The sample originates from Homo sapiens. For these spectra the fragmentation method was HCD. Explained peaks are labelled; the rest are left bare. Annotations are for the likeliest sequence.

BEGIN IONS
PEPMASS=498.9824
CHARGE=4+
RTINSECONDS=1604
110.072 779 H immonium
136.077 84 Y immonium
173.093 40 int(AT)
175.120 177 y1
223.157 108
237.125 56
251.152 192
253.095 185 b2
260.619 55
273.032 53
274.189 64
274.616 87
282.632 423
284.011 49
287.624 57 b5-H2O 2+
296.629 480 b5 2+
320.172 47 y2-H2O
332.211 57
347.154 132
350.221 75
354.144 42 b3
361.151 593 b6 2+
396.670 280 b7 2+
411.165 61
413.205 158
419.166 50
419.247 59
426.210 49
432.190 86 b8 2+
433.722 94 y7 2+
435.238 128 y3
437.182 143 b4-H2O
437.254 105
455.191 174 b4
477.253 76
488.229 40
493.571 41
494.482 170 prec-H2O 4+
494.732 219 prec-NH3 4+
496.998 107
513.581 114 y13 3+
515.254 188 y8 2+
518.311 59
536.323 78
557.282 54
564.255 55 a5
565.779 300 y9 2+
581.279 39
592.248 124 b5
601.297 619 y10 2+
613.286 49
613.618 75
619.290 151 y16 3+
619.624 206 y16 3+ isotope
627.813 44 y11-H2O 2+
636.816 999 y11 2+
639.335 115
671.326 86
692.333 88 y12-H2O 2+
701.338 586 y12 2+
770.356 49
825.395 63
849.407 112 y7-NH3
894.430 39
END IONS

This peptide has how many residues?
The peptide is 17 residues long.

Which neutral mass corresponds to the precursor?
Mass (neutral) 1991.900 Da, computed as (m/z − 1.00728) × 4.

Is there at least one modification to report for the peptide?
No, there is none to report.

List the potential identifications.
  HDTTHEAATYGSMRPYR | 99%

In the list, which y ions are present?
y1, y3, y7, y8, y9, y10, y11, y12, y13 and y16.

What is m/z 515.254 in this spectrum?
The identity of the m/z 515.254 peak is y8 2+: the last 8 residues (YGSMRPYR), charge 2+.

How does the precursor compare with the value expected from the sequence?
A theoretical m/z of 498.9800 puts the error at +4.9 ppm.